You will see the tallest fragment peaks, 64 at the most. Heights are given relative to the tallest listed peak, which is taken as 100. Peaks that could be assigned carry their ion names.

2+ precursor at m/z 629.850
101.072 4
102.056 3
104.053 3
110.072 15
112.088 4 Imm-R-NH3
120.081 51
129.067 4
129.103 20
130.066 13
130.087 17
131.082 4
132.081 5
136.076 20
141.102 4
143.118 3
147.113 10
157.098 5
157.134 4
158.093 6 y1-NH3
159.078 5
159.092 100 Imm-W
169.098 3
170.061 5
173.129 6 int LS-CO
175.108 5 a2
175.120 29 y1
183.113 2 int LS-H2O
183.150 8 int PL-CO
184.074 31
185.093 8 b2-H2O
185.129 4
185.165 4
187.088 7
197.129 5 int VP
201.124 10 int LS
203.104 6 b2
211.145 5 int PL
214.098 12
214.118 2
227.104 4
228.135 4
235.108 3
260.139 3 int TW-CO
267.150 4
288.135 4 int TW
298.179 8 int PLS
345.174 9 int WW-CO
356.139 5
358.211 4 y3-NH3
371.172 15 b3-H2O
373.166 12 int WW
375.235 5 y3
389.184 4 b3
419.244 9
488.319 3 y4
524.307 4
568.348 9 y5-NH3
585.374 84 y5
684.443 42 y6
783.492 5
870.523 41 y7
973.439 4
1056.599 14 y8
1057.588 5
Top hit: TTWWVPLSLR
Estimated confidence: 99%
Mods: none
Theoretical neutral mass: 1257.6870 Da
Bond coverage: 7 of 9
Organism: Neurospora crassa

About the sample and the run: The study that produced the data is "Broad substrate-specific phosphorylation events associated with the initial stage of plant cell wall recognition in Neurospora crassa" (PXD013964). The specimen is from Neurospora crassa. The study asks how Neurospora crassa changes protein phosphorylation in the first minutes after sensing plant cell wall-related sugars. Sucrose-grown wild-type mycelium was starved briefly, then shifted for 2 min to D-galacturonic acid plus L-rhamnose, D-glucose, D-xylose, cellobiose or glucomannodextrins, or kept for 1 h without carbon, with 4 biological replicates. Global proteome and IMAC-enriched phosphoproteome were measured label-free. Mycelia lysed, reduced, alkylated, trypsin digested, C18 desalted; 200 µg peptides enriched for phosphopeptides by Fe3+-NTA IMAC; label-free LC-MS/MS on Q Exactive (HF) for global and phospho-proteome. Peptides were produced with trypsin as the protease.